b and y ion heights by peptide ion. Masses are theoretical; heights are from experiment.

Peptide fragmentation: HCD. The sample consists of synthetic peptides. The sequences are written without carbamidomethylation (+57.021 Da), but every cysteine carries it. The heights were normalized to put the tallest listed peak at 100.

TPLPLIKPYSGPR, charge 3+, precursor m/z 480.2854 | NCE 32
mz[199.108]=19 b2
mz[312.192]=11 b3
mz[329.193]=3 y3
mz[338.674]=14 y6++
mz[402.722]=8 y7++
mz[409.245]=1 b4
mz[416.225]=10 y4
mz[459.264]=5 y8++
mz[515.806]=10 y9++
mz[522.329]=3 b5
mz[564.332]=100 y10++
mz[579.289]=10 y5
mz[620.874]=13 y11++
mz[669.401]=3 y12++
mz[676.341]=65 y6
mz[804.436]=21 y7
mz[917.520]=15 y8
mz[1030.604]=3 y9

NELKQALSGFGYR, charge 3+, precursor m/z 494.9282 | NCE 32
mz[175.119]=11 y1
mz[244.093]=15 b2
mz[271.640]=6 y4++
mz[307.169]=1 b5++
mz[338.182]=4 y2
mz[342.687]=1 b6++
mz[343.666]=1 y6++
mz[357.177]=8 b3
mz[395.204]=35 y3
mz[485.272]=1 b4
mz[542.272]=20 y4
mz[563.804]=5 y10++
mz[599.294]=49 y5
mz[613.330]=7 b5
mz[620.346]=5 y11++
mz[684.367]=26 b6
mz[686.326]=100 y6
mz[797.452]=3 b7
mz[799.410]=9 y7
mz[870.447]=9 y8
mz[941.505]=1 b9
mz[998.505]=10 y9

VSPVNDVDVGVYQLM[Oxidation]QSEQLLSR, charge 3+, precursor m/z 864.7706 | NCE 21
mz[175.119]=20 y1
mz[262.151]=100 y2
mz[375.235]=60 y3
mz[554.277]=20 y9++
mz[610.819]=20 y10++
mz[674.848]=40 y11++
mz[711.367]=20 b7
mz[745.420]=40 y6
mz[756.380]=80 y12++
mz[826.394]=40 b8
mz[832.452]=60 y7
mz[834.425]=80 y14++
mz[925.463]=60 b9
mz[941.472]=20 y16++
mz[960.511]=40 y8
mz[982.484]=20 b10
mz[1081.552]=60 b11
mz[1107.546]=40 y9
mz[1220.630]=40 y10
mz[1372.674]=20 b13

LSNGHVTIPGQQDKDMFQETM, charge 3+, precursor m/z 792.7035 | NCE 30
mz[150.058]=69 y1
mz[251.106]=83 y2
mz[372.188]=4 b4
mz[380.149]=6 y3
mz[508.207]=6 y4
mz[509.247]=17 b5
mz[608.315]=32 b6
mz[674.336]=3 b13++
mz[709.363]=37 b7
mz[795.897]=20 b15++
mz[822.447]=100 b8
mz[861.417]=27 b16++
mz[934.952]=17 b17++
mz[976.521]=6 b10
mz[998.981]=9 b18++
mz[1063.502]=6 b19++
mz[1104.580]=8 b11
mz[1232.638]=4 b12
mz[1347.665]=3 b13